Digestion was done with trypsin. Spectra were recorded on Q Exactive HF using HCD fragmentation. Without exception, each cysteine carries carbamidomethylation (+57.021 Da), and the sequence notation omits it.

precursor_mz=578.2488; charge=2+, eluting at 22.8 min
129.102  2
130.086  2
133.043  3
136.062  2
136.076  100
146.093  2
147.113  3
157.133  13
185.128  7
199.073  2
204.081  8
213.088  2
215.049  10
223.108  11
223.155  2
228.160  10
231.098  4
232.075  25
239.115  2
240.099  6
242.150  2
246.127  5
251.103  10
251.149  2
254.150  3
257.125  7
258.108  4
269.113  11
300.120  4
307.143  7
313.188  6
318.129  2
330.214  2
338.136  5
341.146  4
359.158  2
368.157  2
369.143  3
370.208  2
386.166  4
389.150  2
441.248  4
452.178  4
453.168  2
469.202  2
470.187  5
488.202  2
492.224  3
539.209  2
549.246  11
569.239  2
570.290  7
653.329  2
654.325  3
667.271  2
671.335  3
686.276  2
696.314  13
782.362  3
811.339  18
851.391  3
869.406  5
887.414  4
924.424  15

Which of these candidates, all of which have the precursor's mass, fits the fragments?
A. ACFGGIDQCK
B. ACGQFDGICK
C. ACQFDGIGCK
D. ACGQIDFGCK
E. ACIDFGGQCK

Choose E, ACIDFGGQCK.

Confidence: high, 99%
What each peak is: y1-H2O = 129.102, y1-NH3 = 130.086, imm C(cam) = 133.043, y1 = 147.113, a2 = 204.081, b2 = 232.075, y2 = 307.143, int CID = 389.150, y4 = 492.224, y5 = 549.246, parent-H2O++ = 569.239, y6 = 696.314, y7 = 811.339, y8 = 924.424